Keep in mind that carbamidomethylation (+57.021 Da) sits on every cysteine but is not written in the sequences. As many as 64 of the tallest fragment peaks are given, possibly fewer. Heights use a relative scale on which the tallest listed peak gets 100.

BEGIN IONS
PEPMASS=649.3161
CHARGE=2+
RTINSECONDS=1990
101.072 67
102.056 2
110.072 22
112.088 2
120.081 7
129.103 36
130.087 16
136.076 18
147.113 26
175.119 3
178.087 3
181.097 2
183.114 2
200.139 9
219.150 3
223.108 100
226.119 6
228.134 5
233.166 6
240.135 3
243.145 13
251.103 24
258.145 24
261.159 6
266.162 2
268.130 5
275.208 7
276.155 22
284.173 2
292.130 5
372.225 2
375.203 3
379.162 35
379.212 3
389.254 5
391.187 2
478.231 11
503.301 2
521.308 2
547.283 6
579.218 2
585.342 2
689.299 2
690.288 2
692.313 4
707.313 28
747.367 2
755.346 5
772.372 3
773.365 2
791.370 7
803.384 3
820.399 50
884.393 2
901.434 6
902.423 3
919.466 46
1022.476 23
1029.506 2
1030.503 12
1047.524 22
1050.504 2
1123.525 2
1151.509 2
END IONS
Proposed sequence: SYQVICRDEK, 0.99
Modified residues: only the fixed ones | Molecular formula: C54H88N16O19S | Calculated mass: 1296.6132 Da | Explained intensity: 80% | Observed mass: 1296.618 Da | Order not shown by the fragments: S1-Y2
Interpreted peaks:
y(1)	147.113
y(2)	276.155
y(3)	391.187
y(4)	547.283
y(5)	707.313
y(6)	820.399
y(7)	919.466
y(8)	1047.524
b(2)	251.103
b(3)	379.162
b(4)	478.231
b(8)	1022.476
b(9)	1151.509
y(1)-H2O	129.103
y(1)-NH3	130.087
y(2)-H2O	258.145
y(5)-H2O	689.299
y(5)-NH3	690.288
y(8)-H2O	1029.506
y(8)-NH3	1030.503
a(2)	223.108
a(9)	1123.525
internal QV-CO	200.139
internal QV	228.134
internal YQ	292.130
imm Q	101.072
imm E	102.056
imm R-NH3	112.088
imm Y	136.076

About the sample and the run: The analysed material came from Homo sapiens. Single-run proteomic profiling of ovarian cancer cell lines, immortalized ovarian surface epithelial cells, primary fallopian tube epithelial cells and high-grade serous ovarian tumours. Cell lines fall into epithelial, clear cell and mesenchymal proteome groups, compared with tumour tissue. The sample: material: cell line; strain: OVCAR5. Enzyme: trypsin. Fragmentation type: HCD.